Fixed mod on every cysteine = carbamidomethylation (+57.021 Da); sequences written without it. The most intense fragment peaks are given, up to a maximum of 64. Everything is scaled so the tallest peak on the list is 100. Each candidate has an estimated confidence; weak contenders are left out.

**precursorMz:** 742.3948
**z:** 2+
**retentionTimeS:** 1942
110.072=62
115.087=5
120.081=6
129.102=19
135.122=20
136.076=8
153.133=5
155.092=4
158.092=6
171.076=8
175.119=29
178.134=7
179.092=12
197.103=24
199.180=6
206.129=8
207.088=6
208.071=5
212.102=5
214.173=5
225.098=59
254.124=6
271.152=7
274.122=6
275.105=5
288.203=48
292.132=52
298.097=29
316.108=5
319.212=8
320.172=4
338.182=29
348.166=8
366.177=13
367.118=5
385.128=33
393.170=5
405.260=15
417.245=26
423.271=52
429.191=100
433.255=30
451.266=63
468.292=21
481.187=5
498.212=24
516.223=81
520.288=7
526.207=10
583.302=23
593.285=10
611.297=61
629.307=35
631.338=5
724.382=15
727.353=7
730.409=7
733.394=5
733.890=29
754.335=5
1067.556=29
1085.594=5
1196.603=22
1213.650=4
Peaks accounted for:
- y1 +R, 175.119
- y2 +I, 288.203
- y3 +E, 417.245
- y5 +VD, 631.338
- y6 +V, 730.409
- y9 +NQI, 1085.594
- y10 +Q, 1213.650
- b2 +NR, 271.152
- b9, 1067.556
- b10 +E, 1196.603
- y1-NH3, 158.092
- b2-NH3, 254.124
- precursor-H2O^2, 733.394
- precursor-NH3^2, 733.890
Putative IDs:
1) NRQNQIVVDEIR (0.90)
Modified residues: none
Elemental formula: C61H106N22O21
Error: -10.3 ppm
Intensity explained: 18%
Bond coverage: 7 of 11
Source protein: Myeloperoxidase (Mpo, P11247)
Residues: 532-543
Species: Mus musculus
Measured neutral mass: 1482.775 Da
Termini: one end was not made by the enzyme
Residues the ladder does not order: N1-R2, N4-I6, V8-D9

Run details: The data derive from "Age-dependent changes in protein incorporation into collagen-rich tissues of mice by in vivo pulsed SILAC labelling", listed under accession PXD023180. The sample under study is from Mus musculus. Experimental condition: treatment: pulsed SILAC heavy lysine diet. The protease used was trypsin. The data were collected using HCD fragmentation.